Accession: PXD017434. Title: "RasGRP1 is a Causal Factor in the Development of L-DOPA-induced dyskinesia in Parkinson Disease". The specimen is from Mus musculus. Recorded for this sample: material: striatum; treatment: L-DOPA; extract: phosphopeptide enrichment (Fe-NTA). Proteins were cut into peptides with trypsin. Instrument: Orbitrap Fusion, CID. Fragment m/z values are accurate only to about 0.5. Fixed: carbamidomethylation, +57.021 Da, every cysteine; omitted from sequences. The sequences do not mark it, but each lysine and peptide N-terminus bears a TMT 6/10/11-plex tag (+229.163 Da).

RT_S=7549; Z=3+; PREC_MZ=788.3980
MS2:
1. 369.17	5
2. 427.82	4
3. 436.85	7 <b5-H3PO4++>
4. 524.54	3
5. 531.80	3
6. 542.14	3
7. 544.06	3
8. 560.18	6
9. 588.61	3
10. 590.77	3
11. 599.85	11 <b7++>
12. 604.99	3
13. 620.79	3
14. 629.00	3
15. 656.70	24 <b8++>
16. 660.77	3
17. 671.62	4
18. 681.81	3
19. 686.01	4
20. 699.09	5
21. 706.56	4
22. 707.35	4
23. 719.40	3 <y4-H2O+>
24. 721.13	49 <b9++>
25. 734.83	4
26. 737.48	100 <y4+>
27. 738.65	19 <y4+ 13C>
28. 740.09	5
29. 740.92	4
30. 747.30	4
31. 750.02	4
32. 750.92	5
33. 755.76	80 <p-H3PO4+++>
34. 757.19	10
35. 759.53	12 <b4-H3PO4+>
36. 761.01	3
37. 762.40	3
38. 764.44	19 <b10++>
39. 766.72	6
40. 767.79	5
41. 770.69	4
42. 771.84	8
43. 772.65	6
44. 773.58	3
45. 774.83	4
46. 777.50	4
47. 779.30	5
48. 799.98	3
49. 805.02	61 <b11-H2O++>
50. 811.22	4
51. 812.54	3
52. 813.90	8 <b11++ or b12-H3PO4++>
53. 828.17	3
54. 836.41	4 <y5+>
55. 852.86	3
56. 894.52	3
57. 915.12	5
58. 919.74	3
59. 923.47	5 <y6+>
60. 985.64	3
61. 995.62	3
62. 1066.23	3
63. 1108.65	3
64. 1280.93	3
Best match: RHS[Phospho]S[Phospho]LIDIESVPTYK
Match confidence: 99%
Mods: phosphorylation on S3 and phosphorylation on S4; Molecular formula: C93[13C]8H167N23[15N]2O35P2; Precursor error: -0.8 ppm; Intensity explained: 67%; Backbone bonds with an ion: 5 of 14; Protein match: RAS guanyl-releasing protein 2 (Rasgrp2, Q9QUG9); Location: 114-128; Protein's organism: Mus musculus